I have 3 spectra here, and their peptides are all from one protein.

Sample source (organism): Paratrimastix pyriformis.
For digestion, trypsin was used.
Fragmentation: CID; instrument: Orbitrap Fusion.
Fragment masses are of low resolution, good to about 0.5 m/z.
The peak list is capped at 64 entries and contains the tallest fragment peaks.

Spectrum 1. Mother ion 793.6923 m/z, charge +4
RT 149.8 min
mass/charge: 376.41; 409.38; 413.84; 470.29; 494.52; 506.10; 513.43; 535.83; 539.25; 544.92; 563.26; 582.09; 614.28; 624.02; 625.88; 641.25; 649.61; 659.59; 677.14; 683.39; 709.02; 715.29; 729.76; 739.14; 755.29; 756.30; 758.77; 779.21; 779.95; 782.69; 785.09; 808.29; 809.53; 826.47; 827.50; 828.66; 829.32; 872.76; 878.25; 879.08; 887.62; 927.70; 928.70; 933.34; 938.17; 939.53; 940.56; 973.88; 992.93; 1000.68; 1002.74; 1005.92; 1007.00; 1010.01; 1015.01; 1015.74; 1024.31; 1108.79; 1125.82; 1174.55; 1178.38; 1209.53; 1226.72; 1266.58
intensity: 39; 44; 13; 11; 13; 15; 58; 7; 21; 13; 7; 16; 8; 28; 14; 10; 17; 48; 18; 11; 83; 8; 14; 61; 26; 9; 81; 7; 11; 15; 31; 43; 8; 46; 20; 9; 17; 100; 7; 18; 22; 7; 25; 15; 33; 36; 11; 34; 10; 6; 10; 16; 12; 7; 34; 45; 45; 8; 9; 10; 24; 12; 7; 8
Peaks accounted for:
376.41 → y1 +K[+229.1629]
513.43 → y2 +H
641.25 → y3 +Q
755.29 → y4 +N
826.47 → y5 +A
413.84 → y5^2
939.53 → y6 +L
470.29 → y6^2
1125.82 → y7 +W
563.26 → y7^2
1226.72 → y8 +T
649.61 → y9^2 +A
779.21 → y11^2 +EM
829.32 → y12^2 +V
1178.38 → y20^2
409.38 → b3^2 +[+229.1629]-DK[+229.1629]D
494.52 → b5^2 +GL
544.92 → b6^2 +T
624.02 → b8^2 +TG
659.59 → b9^2 +A
709.02 → b10^2 +V
758.77 → b11^2 +V
808.29 → b12^2 +V
872.76 → b13^2 +E
938.17 → b14^2 +M
973.88 → b15^2 +A
1024.31 → b16^2 +T
1266.58 → b20^2
1015.01 → b16-H2O^2
1209.53 → b19^2 or y8-NH3
756.30 → y4 M+1
827.50 → y5 M+1
940.56 → y6 M+1
Candidate: [+229.1629]-DK[+229.1629]DGLTTGAVVVEMATWLANQHK[+229.1629] (0.99)

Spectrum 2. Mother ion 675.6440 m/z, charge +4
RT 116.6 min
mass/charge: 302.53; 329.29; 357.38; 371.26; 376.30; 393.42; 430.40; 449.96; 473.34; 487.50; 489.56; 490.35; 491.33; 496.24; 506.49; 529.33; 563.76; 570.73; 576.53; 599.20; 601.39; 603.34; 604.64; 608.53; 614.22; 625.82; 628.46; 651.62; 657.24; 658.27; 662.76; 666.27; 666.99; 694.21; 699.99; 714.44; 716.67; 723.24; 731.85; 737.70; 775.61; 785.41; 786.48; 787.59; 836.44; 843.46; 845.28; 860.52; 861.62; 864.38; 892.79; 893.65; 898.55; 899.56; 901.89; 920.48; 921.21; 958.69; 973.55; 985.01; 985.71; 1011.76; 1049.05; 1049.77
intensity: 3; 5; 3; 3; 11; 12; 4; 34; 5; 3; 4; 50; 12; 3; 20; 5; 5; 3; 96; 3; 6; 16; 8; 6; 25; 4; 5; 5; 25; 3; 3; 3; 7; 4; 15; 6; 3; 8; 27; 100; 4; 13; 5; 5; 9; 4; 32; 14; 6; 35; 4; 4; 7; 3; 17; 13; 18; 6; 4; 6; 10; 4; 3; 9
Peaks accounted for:
376.30 → y1 +K[+229.1629]
490.35 → y2 +N
603.34 → y3 +L
860.52 → y5 +EQ
973.55 → y6 +I
787.59 → y9^2 +ENK[+229.1629]
845.28 → y10^2 +D
901.89 → y11^2 +L
430.40 → b2 +[+229.1629]-AE
529.33 → b3 +V
785.41 → b5 +QQ
393.42 → b5^2
898.55 → b6 +L
449.96 → b6^2
1011.76 → b7 +L
506.49 → b7^2
628.46 → b9^2 +DE
864.38 → b11^2 +NK[+229.1629]
920.48 → b12^2 +I
473.34 → y2-NH3
843.46 → y5-NH3
836.44 → y10-NH3^2 or y10-H2O^2
491.33 → y2 M+1
786.48 → b5 M+1
861.62 → y5 M+1
899.56 → b6 M+1
Candidate: [+229.1629]-AEVQQLLDENK[+229.1629]IEQLNK[+229.1629] (0.99)

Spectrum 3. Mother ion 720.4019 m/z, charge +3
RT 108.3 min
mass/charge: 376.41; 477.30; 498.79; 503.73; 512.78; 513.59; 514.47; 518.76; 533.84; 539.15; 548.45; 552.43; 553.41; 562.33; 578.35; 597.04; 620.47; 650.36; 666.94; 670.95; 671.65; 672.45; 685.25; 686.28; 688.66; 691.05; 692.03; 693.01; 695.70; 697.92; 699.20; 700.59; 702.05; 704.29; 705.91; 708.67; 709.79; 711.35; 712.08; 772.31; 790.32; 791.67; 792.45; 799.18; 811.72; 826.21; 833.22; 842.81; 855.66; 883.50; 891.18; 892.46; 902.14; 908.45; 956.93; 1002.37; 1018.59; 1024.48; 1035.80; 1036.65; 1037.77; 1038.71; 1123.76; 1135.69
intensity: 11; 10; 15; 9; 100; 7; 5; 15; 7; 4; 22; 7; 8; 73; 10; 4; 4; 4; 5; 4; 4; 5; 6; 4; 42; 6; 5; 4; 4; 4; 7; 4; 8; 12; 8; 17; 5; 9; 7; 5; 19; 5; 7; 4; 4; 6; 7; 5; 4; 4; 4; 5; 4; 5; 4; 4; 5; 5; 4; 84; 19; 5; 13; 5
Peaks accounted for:
376.41 → y1 +K[+229.1629]
477.30 → y2 +T
578.35 → y3 +T
792.45 → y5 +TL
1036.65 → y7 +PF
518.76 → y7^2
1135.69 → y8 +V
790.32 → b5
1024.48 → b7 +PH
512.78 → b7^2
562.33 → b8^2 +V
892.46 → b14^2
503.73 → b7-H2O^2
1037.77 → y7 M+1
Candidate: [+229.1629]-DIC[+57.0215]ATPHVPFTLTTK[+229.1629] (0.99)

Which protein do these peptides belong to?
Phosphoglucomutase (PAPYR_2084, A0ABQ8UQT0).

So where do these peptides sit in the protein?
AEVQQLLDENKIEQLNK (25-41), DICATPHVPFTLTTK (126-140), DKDGLTTGAVVVEMATWLANQHK (422-444).

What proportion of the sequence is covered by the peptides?
The covered part amounts to 55 of 597 residues (9%).